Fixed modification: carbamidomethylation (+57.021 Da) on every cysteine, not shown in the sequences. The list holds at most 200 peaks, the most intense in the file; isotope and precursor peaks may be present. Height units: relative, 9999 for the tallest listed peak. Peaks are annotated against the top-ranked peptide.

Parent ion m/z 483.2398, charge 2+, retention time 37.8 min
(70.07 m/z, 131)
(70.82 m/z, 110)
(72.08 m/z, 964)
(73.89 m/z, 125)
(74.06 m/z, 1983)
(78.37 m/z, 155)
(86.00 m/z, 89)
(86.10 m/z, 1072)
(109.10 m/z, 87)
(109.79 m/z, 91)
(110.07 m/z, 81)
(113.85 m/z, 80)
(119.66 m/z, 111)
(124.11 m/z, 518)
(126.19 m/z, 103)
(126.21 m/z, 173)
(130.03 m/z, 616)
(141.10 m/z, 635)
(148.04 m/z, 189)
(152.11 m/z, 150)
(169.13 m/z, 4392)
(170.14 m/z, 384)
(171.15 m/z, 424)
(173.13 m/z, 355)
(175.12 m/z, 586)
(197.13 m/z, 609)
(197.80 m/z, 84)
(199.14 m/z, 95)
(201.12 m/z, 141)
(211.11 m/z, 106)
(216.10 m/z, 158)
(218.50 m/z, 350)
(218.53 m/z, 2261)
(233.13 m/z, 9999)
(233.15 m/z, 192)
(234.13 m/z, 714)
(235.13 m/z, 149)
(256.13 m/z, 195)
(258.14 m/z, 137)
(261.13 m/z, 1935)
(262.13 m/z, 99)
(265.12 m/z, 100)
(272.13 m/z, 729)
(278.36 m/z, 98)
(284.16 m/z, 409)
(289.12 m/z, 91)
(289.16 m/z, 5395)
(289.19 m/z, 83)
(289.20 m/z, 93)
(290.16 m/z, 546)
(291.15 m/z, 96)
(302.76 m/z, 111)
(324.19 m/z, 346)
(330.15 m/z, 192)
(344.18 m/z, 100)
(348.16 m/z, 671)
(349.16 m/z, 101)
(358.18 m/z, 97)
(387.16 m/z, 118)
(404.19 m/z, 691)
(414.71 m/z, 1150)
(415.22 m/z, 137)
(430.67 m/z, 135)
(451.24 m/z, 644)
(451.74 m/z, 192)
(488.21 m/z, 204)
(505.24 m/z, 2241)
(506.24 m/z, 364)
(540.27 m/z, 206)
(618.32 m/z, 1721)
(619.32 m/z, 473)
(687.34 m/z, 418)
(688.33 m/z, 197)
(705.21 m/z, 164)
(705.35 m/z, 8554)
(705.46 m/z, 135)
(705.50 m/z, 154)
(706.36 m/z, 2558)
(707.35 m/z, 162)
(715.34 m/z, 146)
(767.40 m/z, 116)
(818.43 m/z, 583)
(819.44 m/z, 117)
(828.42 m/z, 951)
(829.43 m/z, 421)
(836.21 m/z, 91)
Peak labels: [(233.13, "a2"), (705.35, "y6"), (289.16, "y2"), (706.36, "y6 isotope"), (505.24, "y4"), (74.06, "imm T"), (261.13, "b2"), (618.32, "y5"), (86.10, "imm L/I"), (272.13, "y2-NH3"), (234.13, "a2 isotope"), (404.19, "y3"), (348.16, "b3"), (451.24, "prec-CH4SO++"), (197.13, "b2-CH4SO"), (175.12, "y1"), (818.43, "y7"), (290.16, "y2 isotope"), (619.32, "y5 isotope"), (687.34, "y6-H2O"), (284.16, "b3-CH4SO"), (506.24, "y4 isotope"), (173.13, "IS-CO internal"), (488.21, "y4-NH3"), (688.33, "y6-NH3"), (451.74, "prec-CH4SO++ isotope"), (330.15, "b3-H2O"), (707.35, "y6 2nd isotope"), (201.12, "IS internal"), (387.16, "y3-NH3"), (819.44, "y7 isotope"), (349.16, "b3 isotope"), (344.18, "y6-H2O++"), (262.13, "b2 isotope")]
Peptide call: M[Oxidation]ISLTDNR
Assignment confidence: 0.99
Calculated monoisotopic mass: 964.4648 Da; Error: +0.3 ppm; Explained intensity: 71%; Bonds covered: 7 of 7; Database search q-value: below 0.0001; Source protein: Larval serum protein 1 alpha chain (Lsp1alpha, P11995); Protein positions: 627-634; Measured neutral mass: 964.465 Da; Residues the ladder does not order: none

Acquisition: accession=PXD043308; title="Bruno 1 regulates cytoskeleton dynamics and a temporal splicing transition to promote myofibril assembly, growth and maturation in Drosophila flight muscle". The sample analysed here came from Drosophila melanogaster. Experimental condition: material: flight muscle. The peptides result from digestion with trypsin. Tandem mass spectra were obtained on Q Exactive HF by means of HCD fragmentation.